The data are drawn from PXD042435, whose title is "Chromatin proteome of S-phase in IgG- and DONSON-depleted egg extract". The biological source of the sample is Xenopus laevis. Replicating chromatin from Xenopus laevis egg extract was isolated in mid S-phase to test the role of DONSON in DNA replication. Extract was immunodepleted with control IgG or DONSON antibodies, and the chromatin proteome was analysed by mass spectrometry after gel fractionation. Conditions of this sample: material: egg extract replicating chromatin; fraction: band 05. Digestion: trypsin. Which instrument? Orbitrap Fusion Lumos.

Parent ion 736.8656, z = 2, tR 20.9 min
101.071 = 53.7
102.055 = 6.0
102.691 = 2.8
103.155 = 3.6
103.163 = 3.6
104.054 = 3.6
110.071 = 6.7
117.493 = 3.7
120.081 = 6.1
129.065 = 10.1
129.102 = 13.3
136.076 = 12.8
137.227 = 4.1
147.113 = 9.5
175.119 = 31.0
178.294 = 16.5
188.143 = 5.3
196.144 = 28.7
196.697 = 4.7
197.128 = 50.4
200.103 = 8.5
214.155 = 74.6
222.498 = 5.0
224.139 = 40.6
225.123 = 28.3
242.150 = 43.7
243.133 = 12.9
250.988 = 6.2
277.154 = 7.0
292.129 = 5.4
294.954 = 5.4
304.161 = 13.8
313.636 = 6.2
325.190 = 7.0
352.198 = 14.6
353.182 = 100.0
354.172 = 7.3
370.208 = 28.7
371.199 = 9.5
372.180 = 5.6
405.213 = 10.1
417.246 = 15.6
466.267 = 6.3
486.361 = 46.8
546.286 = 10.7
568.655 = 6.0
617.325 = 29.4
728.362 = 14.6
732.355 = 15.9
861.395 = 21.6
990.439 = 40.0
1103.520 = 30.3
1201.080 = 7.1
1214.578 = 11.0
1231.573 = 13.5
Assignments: a(1) at 101.071, immonium E at 102.055, y(1) at 175.119, a(2) at 214.155, b(2)-H2O at 224.139, b(2)-NH3 at 225.123, b(2) at 242.150, internal-LE at 243.133, y(2) at 304.161, b(3)-H2O at 352.198, b(3)-NH3 at 353.182, b(3) at 370.208, y(3) at 417.246, b(4)-NH3 at 466.267, y(4) at 546.286, y(5) at 617.325, y(6) at 732.355, y(7) at 861.395, y(8) at 990.439, y(9) at 1103.520, y(10) at 1231.573
Candidates, best first:
* QLQLEEDAELER (confident, 99%)
Modified residues: none
Elemental formula: C61H101N17O25
Error: +0.8 ppm
Intensity explained: 64%
Bond coverage: 10 of 11
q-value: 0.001
Source protein: Replication factor C subunit 1 (rfc1.L, A0A974DXM6)
Precursor neutral mass: 1471.717 Da
Residues whose order the peaks leave open: Q1-L2